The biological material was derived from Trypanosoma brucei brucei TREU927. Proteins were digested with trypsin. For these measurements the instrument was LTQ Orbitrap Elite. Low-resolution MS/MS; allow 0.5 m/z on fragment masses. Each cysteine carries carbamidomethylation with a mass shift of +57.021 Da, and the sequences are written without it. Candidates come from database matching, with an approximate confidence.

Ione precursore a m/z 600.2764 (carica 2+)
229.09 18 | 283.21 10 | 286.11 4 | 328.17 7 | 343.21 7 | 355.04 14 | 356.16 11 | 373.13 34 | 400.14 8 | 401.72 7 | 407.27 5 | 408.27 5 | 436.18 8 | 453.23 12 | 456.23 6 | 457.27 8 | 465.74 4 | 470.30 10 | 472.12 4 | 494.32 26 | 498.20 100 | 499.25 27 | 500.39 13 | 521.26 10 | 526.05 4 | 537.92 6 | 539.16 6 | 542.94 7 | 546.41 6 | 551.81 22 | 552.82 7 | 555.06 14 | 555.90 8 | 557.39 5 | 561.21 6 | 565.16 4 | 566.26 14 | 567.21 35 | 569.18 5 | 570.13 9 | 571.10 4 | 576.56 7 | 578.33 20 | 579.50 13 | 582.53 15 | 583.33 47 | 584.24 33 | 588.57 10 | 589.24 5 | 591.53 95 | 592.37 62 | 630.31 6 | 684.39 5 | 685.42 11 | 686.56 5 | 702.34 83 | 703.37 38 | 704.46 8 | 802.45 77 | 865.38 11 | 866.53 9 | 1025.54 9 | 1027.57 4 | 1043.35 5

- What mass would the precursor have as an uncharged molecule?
  M = (m/z − 1.00728) × 2 = 1198.538 Da.

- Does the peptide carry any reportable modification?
  No, none.

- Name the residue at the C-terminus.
  The residue is arginine (R).

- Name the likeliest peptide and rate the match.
  RETLSDYCR
Confidence: 99%

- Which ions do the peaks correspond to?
  498.20: y(3), 591.53: precursor-H2O++, 702.34: b(6), 703.37: b(6) iso1, 499.25: y(3) iso1, 685.42: b(6)-NH3, 865.38: b(7), 1025.54: b(8), 569.18: b(5)-H2O, 686.56: b(6)-NH3 iso1, 1043.35: y(8), 407.27: y(6)++, 684.39: b(6)-H2O, 286.11: b(2)

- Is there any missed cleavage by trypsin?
  After R1; 1 in total.